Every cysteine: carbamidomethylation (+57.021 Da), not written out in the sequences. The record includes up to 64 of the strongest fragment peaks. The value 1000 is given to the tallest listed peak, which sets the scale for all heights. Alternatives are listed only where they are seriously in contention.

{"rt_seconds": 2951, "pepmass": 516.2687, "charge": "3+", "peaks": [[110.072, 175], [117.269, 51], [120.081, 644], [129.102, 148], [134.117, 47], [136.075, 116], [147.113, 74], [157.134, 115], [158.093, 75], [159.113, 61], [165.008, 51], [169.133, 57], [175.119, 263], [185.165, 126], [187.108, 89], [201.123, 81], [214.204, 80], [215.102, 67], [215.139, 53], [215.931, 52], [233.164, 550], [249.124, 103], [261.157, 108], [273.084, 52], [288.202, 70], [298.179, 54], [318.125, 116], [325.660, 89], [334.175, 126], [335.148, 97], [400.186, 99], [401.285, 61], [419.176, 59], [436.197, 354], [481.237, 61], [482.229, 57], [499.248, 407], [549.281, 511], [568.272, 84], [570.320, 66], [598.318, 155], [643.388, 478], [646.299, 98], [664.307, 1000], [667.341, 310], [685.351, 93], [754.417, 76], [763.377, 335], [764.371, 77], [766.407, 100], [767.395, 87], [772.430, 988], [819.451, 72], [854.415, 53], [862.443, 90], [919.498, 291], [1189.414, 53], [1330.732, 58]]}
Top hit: VPTSNVSVVDLTCR, high, 99%
Elemental formula: C64H111N19O23S
Precursor mass error: +1.4 ppm
Backbone bonds with an ion: 10 of 13
Protein's organism: Aspergillus brasiliensis
Residues the ladder does not order: V1-T3, S4-N5
Annotation: y1 +R (175.119), y2 +C (335.148), y3 +T (436.197), y4 +L (549.281), y5 +D (664.307), y6 +V (763.377), y7 +V (862.443), b3 +VPT (298.179), b5 +SN (499.248), b6 +V (598.318), b7 +S (685.351), y1-NH3 (158.093), y2-NH3 (318.125), y5-H2O (646.299), b5-H2O (481.237), b5-NH3 (482.229), b7-H2O (667.341), b8-H2O (766.407), b8-NH3 (767.395), a2 (169.133), a6 (570.320), VS-CO internal (159.113), VS internal (187.108), VD internal (215.102), LT internal (215.139)

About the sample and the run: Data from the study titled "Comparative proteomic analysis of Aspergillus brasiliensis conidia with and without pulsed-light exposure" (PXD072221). The sample comes from Aspergillus brasiliensis CBS 101740. The sample: strain: CBS 101740; material: conidia; treatment: pulsed light; dose: 1.24 J/cm2. The protein sample was treated with trypsin for digestion. Instrument used: Q Exactive HF.